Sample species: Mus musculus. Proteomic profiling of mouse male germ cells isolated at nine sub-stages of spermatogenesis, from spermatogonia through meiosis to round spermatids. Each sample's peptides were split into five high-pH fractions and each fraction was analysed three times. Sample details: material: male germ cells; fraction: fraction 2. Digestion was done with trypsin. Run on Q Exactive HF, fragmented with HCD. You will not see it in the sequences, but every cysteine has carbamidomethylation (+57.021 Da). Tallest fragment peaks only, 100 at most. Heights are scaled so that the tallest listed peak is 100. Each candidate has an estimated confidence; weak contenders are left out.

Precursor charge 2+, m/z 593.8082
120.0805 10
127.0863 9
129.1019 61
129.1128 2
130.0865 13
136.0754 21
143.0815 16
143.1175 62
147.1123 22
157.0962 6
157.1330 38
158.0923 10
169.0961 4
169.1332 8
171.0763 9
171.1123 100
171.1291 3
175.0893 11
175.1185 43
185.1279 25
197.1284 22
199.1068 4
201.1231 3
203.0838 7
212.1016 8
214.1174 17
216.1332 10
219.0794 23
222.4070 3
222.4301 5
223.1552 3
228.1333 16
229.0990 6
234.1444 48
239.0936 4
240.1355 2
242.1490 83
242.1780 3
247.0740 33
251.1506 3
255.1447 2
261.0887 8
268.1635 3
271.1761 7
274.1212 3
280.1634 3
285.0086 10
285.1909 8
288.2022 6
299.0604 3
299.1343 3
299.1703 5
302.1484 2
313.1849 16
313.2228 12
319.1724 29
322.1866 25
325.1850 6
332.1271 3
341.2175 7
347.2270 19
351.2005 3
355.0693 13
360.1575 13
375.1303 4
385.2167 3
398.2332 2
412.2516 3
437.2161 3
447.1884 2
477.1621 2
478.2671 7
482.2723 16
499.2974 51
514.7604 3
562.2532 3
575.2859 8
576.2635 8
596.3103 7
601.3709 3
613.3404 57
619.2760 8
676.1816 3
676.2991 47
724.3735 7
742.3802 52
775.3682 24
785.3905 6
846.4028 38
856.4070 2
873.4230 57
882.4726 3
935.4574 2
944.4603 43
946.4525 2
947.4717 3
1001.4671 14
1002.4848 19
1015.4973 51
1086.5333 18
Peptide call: ALGVAVGGGADGSR
Posterior probability: 0.98
Other contenders: n/a
Calculated monoisotopic mass: 1185.6102 Da
Mass error: -7.0 ppm
Explained intensity: 27%
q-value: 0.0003
From protein: Syntaxin-18 (Stx18, Q8VDS8)
Observed mass: 1185.602 Da
Interpreted peaks: immonium R 129.1128 | a_2 157.1330 | y_1-NH3 158.0923 | y_1 175.1185 | b_2 185.1279 | internal VGG 214.1174 | internal GVA 228.1333 | b_3 242.1490 | y_3-NH3 302.1484 | a_4 313.2228 | y_3 319.1724 | b_4 341.2175 | b_5 412.2516 | y_6 562.2532 | y_7 619.2760 | y_8 676.2991 | y_9 775.3682 | y_10 846.4028 | y_12 1002.4848
Looks chimeric with: VAAAMENPNLR [z=2] - b_2 171.1123 | y_2 288.2022 | b_4 313.1849 | y_4 499.2974 | y_5 613.3404 | y_6 742.3802 | y_7 873.4230 | y_8 944.4603 | y_9 1015.4973 | y_10 1086.5333